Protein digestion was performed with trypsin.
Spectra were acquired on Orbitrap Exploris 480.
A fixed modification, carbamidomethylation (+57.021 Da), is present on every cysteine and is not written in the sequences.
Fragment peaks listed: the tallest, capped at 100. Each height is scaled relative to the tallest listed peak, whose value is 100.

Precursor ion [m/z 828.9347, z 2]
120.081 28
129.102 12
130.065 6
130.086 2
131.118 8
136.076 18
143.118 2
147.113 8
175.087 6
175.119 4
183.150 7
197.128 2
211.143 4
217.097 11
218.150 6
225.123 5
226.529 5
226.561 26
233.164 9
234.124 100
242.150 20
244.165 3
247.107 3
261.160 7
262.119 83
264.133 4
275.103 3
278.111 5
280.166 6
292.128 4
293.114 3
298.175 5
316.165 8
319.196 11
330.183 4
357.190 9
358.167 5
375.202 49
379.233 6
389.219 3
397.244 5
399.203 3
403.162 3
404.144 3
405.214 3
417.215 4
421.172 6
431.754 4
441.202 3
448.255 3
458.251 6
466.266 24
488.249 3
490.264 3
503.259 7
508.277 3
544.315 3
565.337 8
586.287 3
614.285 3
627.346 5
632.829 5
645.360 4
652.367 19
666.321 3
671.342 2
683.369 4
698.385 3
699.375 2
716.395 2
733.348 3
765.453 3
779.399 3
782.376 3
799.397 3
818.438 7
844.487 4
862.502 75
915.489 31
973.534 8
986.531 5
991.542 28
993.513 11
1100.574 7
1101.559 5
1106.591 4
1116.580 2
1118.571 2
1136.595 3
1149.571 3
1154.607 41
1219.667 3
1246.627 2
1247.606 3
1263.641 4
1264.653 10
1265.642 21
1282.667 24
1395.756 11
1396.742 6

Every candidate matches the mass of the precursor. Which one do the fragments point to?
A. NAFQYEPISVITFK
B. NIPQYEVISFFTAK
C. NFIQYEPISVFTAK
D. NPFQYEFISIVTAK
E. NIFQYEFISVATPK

C
b and y ions matched in the spectrum: 2 for A, 4 for B, 18 for C, 3 for D and 10 for E.

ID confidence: 99%
Fragment assignments:
120.081,F immonium
129.102,y1-H2O
130.086,y1-NH3
136.076,Y immonium
147.113,y1
183.150,int PI-CO
211.143,int PI
218.150,y2
234.124,a2
242.150,int IQ
262.119,b2
264.133,int QY-CO
275.103,int YE-H2O
280.166,int PIS-H2O
292.128,int QY
293.114,int YE
298.175,int PIS
319.196,y3
357.190,b3-H2O
375.202,b3
389.219,int FIQ
397.244,int PISV
403.162,int QYE-H2O
405.214,int IQY
421.172,int QYE
431.754,y8(2+)
448.255,y4-H2O
466.266,y4
503.259,b4
544.315,int PISVF
565.337,y5
632.829,y11-H2O(2+)
645.360,int PISVFT
652.367,y6
666.321,b5
698.385,y12(2+)
765.453,y7
844.487,y8-H2O
862.502,y8
973.534,y9-H2O
991.542,y9
1136.595,y10-H2O
1154.607,y10
1264.653,y11-H2O
1265.642,y11-NH3
1282.667,y11
1395.756,y12
Further peaks fit a co-eluting peptide: FLFKVDNEIIYNAPSSNLLER (3+, m/z 828.10): y1 175.119, b2 261.160, y7 818.438, y8 915.489, y9 986.531, y10 1100.574, b9 1106.591, b10 1219.667